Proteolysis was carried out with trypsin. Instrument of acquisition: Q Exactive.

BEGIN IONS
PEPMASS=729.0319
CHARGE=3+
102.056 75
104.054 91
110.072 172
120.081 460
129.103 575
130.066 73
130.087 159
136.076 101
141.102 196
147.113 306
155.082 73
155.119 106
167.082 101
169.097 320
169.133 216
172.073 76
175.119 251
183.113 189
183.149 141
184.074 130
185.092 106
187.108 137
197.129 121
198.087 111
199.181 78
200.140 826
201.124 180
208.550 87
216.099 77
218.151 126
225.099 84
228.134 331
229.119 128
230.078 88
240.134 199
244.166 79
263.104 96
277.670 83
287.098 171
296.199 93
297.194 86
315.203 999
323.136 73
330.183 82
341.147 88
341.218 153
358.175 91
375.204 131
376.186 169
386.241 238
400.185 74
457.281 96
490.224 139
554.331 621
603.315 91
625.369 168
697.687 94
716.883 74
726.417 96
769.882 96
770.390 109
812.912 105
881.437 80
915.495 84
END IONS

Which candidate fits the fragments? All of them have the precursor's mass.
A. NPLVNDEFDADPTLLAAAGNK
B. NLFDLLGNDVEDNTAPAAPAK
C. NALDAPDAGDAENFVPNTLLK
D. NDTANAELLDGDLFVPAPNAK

B, NLFDLLGNDVEDNTAPAAPAK.

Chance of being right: 0.99
Matched peaks: y1 147.113, y2 218.151, y3 315.203, y4 386.241, y5 457.281, y6 554.331, y6 2+ 277.670, y7 625.369, y8 726.417, b2 228.134, b3 375.204, b5 603.315, y1-H2O 129.103, y1-NH3 130.087, y2-NH3 201.124, y3-H2O 297.194, b3-NH3 358.175, a2 200.140, AP-CO internal 141.102, AP internal 169.097, GN internal 172.073, NT-H2O internal 198.087, NT internal 216.099, DL internal 229.119, ND internal 230.078, APA internal 240.134, FD internal 263.104, GND internal 287.098, LFD internal 376.186, LGND internal 400.185, imm(E) 102.056, imm(F) 120.081